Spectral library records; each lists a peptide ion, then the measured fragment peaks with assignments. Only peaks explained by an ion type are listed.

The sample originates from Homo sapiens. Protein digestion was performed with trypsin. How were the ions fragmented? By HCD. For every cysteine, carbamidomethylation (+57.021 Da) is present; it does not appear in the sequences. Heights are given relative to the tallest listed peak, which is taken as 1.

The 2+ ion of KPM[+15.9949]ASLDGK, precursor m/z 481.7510
```text
129.1021;0.407 = y1-H2O
130.0859;0.048 = y1-NH3
147.1123;0.166 = y1
186.1230;0.136 = y2-H2O
187.1071;0.032 = y2-NH3
204.1339;1.000 = y2
226.1546;0.058 = b2
245.0943;0.036 = internal-PM[+15.9949]
316.1311;0.031 = internal-PM[+15.9949]A
319.1615;0.027 = y3
417.7042;0.274 = y8++
449.7527;0.334 = precursor-CH4SO++
472.7476;0.064 = precursor-H2O++
473.2425;0.127 = precursor-NH3++
590.3138;0.044 = y6
631.2783;0.057 = internal-PM[+15.9949]ASLD
673.3490;0.125 = y7-CH4SO
695.3676;0.343 = b7-CH4SO
737.3508;0.095 = y7
759.3672;0.371 = b7
770.4039;0.288 = y8-CH4SO
816.3896;0.053 = b8
834.3980;0.293 = y8
```
Assignment confidence: confident

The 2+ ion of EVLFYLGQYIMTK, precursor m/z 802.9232
```text
120.0812;0.349 = Imm-F
129.1026;0.062 = y1-H2O
130.0865;0.058 = y1-NH3
136.0756;0.071 = Imm-Y
147.1131;0.064 = y1
201.1236;0.375 = a2
211.1080;0.081 = b2-H2O
229.1185;0.450 = b2
233.1654;0.175 = internal-LF-CO
248.1612;0.159 = y2
261.1602;0.152 = internal-LF
283.1452;0.055 = internal-FY-CO
311.1395;0.067 = internal-FY
324.1912;0.302 = b3-H2O
342.2028;0.300 = b3
379.2028;0.276 = y3
424.2224;0.144 = internal-LFY
471.2630;0.348 = b4-H2O
489.2734;0.044 = b4
492.2869;0.142 = y4
634.3229;0.085 = b5-H2O
652.3337;0.044 = b5
655.3472;0.133 = y5
840.4312;1.000 = y7
953.5178;0.545 = y8
1116.5834;0.413 = y9
1263.6550;0.237 = y10
```
Assignment confidence: confident